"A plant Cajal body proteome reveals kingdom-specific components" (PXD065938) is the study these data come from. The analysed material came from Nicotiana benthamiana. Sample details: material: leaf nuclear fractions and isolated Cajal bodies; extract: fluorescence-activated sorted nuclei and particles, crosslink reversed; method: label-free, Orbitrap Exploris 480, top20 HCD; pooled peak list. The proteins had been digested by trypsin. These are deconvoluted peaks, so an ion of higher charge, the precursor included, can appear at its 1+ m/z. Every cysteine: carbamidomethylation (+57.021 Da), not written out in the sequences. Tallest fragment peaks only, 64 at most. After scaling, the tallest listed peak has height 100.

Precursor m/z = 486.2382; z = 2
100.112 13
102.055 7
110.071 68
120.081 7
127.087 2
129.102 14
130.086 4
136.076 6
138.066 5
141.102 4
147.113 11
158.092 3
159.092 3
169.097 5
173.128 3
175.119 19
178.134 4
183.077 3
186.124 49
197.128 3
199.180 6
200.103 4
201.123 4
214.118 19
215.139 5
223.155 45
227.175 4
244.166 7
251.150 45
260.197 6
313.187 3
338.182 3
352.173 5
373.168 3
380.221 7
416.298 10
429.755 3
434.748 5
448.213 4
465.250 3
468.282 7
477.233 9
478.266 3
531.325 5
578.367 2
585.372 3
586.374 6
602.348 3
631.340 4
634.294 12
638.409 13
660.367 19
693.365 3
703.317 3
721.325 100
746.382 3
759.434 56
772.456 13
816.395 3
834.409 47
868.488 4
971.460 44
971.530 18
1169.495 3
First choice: HLSWSGER [firm]
Calculated mass: 970.4621 Da | Explained intensity: 47% | Bond coverage: 5 of 7 | Precursor neutral mass: 970.462 Da | Order not shown by the fragments: S5-E7
Assigned peaks: 102.055 (E immonium) | 110.071 (H immonium) | 158.092 (y1-NH3) | 159.092 (W immonium) | 173.128 (int(LS-CO)) | 175.119 (y1) | 201.123 (int(LS)) | 223.155 (a2) | 251.150 (b2) | 338.182 (b3) | 448.213 (y4) | 477.233 (parent-H2O^2) | 634.294 (y5) | 703.317 (y6-H2O) | 721.325 (y6) | 816.395 (y7-H2O) | 834.409 (y7)